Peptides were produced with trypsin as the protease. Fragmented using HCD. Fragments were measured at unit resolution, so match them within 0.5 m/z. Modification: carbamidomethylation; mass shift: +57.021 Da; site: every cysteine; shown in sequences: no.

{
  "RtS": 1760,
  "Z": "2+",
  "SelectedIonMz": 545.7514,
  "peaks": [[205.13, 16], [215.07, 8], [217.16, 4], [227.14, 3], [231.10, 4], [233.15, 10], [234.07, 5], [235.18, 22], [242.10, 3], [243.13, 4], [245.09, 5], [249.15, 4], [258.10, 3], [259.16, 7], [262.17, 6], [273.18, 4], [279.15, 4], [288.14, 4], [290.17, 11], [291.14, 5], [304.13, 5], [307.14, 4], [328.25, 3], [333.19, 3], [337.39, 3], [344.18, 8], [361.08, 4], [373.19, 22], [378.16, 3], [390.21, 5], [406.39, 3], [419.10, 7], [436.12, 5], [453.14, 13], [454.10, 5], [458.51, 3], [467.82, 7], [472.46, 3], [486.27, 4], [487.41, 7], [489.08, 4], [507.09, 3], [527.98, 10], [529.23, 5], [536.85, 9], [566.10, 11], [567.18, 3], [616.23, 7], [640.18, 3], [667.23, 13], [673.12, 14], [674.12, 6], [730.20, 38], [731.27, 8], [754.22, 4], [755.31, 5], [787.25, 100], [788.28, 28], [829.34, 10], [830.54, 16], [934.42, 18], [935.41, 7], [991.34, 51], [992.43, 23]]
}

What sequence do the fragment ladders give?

The precursor appears at m/z 545.7514 with charge 2+; its neutral mass is 1089.488 Da.

Take water plus a proton (19.018) as the start and read the y series from the C-terminus:
y2 290.17: +271.15 = a gap consistent with D + R
y3 453.14: +162.97 = Y
y4 616.23: +163.09 = Y
y5 673.12: +56.89 = G
y6 730.20: +57.08 = G
y7 787.25: +57.05 = G
y8 934.42: +147.17 = F
y9 991.34: +56.92 = G
Mass difference, last y ion to MH+: 99.16 = V

b-ion ladder, read starting at the N-terminus, from a single proton (1.007):
b 304.13: +303.12 = a gap consistent with F + R, or M(+15.99) + R
b 361.08: +56.95 = G

Partial sequence: VGFGGGYY[271.15 Da].

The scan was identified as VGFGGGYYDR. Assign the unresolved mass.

- DR: calculated 271.128, observed 271.15
The peptide's calculated mass is 1089.488 Da.

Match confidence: very high, 99%
Peak identities: y2 = 290.17, b3 = 304.13, a4 = 333.19, b4 = 361.08, y3-NH3 = 436.12, y3 = 453.14, y3 iso1 = 454.10, precursor-H2O 2+ = 536.85, y4 = 616.23, y5 = 673.12, y5 iso1 = 674.12, y6 = 730.20, y6 iso1 = 731.27, y7 = 787.25, y7 iso1 = 788.28, y8 = 934.42, y8 iso1 = 935.41, y9 = 991.34, y9 iso1 = 992.43